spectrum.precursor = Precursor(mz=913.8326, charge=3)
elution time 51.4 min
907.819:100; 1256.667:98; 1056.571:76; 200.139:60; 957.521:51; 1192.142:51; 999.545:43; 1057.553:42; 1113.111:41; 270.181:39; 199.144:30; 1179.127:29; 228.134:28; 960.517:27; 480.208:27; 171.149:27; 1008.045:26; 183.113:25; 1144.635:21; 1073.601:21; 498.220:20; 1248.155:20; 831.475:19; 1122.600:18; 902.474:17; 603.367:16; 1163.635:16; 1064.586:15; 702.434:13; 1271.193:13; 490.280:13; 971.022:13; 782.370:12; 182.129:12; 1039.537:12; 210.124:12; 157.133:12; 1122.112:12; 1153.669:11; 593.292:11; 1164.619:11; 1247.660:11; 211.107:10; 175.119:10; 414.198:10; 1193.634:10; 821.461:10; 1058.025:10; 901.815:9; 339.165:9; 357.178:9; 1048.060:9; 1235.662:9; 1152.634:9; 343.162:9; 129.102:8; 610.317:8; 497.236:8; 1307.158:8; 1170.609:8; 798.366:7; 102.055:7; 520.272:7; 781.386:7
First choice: VVAINDLTPIETIAHLLKYDSTQGK
Est. probability: 90%
Modified residues: none | Calculated mass: 2738.4854 Da | Error: -3.5 ppm | Explained intensity: 37% | Bond coverage: 11 of 24 | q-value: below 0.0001 | Protein: Glyceraldehyde-3-phosphate dehydrogenase (Amuc_1417, B2UKW7) | Order not shown by the fragments: P9-H15, L17-K18, Y19-D20, S21-K25
Marked peaks: 102.055 = E immonium; 129.102 = y1-H2O+; 171.149 = a2+; 199.144 = b2+; 270.181 = b3+; 343.162 = IND internal; 414.198 = AIND internal; 520.272 = y5+; 798.366 = y7+; 907.819 = precursor-H2O+++; 957.521 = y17++; 999.545 = y18-NH3++; 1008.045 = y18++; 1039.537 = y9+; 1064.586 = y19++; 1113.111 = y20-H2O++; 1122.112 = y20++; 1152.634 = y10+; 1170.609 = y21-NH3++; 1179.127 = y21++; 1235.662 = y22++; 1271.193 = y23++

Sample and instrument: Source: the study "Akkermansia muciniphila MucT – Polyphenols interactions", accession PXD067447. The sample was prepared from Akkermansia muciniphila ATCC BAA-835. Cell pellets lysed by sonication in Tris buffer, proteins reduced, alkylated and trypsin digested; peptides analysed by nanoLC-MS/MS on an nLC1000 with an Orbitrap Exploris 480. Sample details: strain: MucT (ATCC BAA-835); material: cells; medium: basal medium; treatment: vehicle control; time: 21 h. The peptides come from proteins digested with trypsin. Fragmentation: HCD; instrument: Orbitrap Exploris 480.